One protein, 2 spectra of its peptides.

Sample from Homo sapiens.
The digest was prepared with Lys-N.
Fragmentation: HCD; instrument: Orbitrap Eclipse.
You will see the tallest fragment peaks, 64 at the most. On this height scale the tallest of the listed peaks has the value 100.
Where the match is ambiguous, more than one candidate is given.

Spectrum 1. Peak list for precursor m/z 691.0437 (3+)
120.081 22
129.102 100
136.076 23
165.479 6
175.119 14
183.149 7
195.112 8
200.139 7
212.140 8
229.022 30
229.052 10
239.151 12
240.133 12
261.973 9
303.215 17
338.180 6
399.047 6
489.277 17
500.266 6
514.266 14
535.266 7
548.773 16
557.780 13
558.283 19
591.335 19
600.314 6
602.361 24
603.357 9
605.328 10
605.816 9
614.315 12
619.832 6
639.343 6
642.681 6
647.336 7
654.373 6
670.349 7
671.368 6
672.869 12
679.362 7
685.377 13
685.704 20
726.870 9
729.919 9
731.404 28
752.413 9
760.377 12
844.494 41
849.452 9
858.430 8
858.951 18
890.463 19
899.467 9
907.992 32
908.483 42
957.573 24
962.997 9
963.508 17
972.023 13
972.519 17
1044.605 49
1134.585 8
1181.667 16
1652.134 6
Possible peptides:
1) KQVEELYHSLLELGEKR, probability 99%
Labelled peaks:
175.12: y(1)
303.22: y(2)
489.28: y(4)
602.36: y(5)
731.40: y(6)
844.49: y(7)
957.57: y(8)
1044.61: y(9)
1181.67: y(10)
591.34: y(10)^2
672.87: y(11)^2
907.99: y(15)^2
972.02: y(16)^2
614.32: b(5)
890.46: b(7)
514.27: b(8)^2
557.78: b(9)^2
849.45: y(14)-18^2
899.47: y(15)-17^2
963.51: y(16)-17^2
239.15: b(2)-18
240.13: b(2)-17
120.08: b(2)-18^2
548.77: b(9)-18^2
605.82: b(10)-17^2
726.87: b(12)-17^2
685.38: precursor-17^3
338.18: int HSL
136.08: imm Y
972.52: y(16)^2+i

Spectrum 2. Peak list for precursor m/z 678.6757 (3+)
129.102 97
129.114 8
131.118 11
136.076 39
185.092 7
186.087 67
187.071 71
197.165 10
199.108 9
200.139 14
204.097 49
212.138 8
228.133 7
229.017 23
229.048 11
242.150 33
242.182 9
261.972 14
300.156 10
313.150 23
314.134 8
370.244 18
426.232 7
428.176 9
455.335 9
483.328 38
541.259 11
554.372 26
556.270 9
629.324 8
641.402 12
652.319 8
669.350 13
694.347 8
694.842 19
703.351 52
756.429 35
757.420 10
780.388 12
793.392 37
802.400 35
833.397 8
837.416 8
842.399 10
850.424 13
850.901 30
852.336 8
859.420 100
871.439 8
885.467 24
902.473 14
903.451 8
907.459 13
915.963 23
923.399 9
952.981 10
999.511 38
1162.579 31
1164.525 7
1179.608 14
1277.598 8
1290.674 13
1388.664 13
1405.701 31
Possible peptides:
1) KLQIASDENYKDPTNLQG, probability 99%
Labelled peaks:
204.10: y(2)
629.32: y(6)
242.18: b(2)
370.24: b(3)
483.33: b(4)
554.37: b(5)
641.40: b(6)
756.43: b(7)
885.47: b(8)
999.51: b(9)
1162.58: b(10)
1290.67: b(11)
1405.70: b(12)
703.35: b(12)^2
802.40: b(14)^2
859.42: b(15)^2
915.96: b(16)^2
186.09: y(2)-18
187.07: y(2)-17
300.16: y(3)-17
1388.66: b(12)-17
694.35: b(12)-18^2
694.84: b(12)-17^2
793.39: b(14)-18^2
850.42: b(15)-18^2
850.90: b(15)-17^2
907.46: b(16)-17^2
455.34: a(4)
199.11: int PT
200.14: int NL-28
228.13: int NL
242.15: int LQ
313.15: int PTN
314.13: int DPT
426.23: int PTNL
428.18: int DPTN
136.08: imm Y

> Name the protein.
Spectrin alpha chain, non-erythrocytic 1 (SPTAN1, Q13813).